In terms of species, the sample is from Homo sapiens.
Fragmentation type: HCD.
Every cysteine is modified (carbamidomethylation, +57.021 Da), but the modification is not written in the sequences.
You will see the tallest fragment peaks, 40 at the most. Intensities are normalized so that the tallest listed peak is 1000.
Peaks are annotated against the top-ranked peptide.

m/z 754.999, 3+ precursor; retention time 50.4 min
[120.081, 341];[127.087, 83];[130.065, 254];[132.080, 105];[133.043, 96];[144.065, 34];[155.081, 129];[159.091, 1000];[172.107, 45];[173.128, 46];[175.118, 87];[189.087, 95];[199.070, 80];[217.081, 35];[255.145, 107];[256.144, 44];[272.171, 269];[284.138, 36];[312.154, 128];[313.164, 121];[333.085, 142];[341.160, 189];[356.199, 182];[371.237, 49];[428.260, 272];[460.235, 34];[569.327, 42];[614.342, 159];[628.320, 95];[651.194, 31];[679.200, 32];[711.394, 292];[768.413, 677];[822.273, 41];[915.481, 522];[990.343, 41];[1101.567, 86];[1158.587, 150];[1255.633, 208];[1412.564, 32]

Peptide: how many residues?
The peptide is 19 residues long.

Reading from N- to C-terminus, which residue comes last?
Arginine [R].

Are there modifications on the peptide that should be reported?
None.

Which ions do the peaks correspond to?
y_1 +R = 175.118, y_2 +P = 272.171, y_3 +V = 371.237, y_4 +G = 428.260, y_5 +W = 614.342, y_6 +P = 711.394, y_6^2 = 356.199, y_7 +G = 768.413, y_8 +F = 915.481, y_9 +W = 1101.567, y_10 +G = 1158.587, y_11 +P = 1255.633, y_11^2 = 628.320, b_2 +DT = 217.081, b_7 = 822.273, y_2-NH3 = 255.145, b_2-H2O = 199.070, b_3-H2O = 312.154, b_8-H2O = 990.343, a_2 = 189.087, internal-PG-CO = 127.087, internal-PG = 155.081, internal-WP-CO = 256.144, internal-WP = 284.138, internal-CGD = 333.085, internal-WPG = 341.160, imm(F) = 120.081, imm(C(cam)) = 133.043, imm(W) = 159.091

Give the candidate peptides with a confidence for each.
* DTLCGDCWPGWFGPWGVPR (high)

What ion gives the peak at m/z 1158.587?
The signal at m/z 1158.587 corresponds to y_10, namely the last 10 residues (GWFGPWGVPR), charge 1+.

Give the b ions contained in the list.
b2 and b7.